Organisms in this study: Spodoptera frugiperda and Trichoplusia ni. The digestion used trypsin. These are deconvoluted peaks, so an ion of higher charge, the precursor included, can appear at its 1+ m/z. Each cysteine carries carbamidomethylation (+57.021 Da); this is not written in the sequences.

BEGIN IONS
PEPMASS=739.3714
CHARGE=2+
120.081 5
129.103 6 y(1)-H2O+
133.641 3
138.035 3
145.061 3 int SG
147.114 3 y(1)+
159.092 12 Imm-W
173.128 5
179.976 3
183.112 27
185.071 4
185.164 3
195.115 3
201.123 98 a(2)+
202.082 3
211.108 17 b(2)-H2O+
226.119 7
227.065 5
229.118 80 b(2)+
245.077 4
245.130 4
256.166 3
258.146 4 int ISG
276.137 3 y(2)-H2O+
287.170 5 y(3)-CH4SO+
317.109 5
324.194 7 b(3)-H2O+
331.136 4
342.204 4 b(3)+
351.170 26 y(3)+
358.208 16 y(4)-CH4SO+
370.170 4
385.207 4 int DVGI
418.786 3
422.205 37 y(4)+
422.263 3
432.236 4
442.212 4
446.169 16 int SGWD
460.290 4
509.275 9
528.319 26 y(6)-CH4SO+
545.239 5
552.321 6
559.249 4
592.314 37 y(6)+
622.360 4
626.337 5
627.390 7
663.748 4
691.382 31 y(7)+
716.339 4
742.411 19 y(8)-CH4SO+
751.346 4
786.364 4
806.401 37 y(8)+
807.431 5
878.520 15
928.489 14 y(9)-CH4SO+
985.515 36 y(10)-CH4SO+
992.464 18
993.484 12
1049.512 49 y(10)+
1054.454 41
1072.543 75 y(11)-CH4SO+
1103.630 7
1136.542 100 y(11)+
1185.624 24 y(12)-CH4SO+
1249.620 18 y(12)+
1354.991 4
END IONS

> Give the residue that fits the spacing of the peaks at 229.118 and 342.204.
Observed 113.086, residue mass 113.084, matched to leucine or isoleucine (L/I).

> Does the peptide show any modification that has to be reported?
Yes: oxidation on M13.

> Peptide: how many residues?
The peptide has 14 residues.

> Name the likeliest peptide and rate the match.
EVISGWDVGIAGM[Oxidation]K (prob. 99%)

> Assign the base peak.
m/z 1136.542, ion y(11)+, the last 11 residues (SGWDVGIAGMK), charge 1+.

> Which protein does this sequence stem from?
46 kDa FK506-binding nuclear protein (FKBP46, Q26486, Spodoptera frugiperda), residues 359 to 372 (other genes whose proteins hold it: 4).

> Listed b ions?
b2 and b3.

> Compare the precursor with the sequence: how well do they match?
Calculated m/z: 739.3714; error: 0.0 ppm.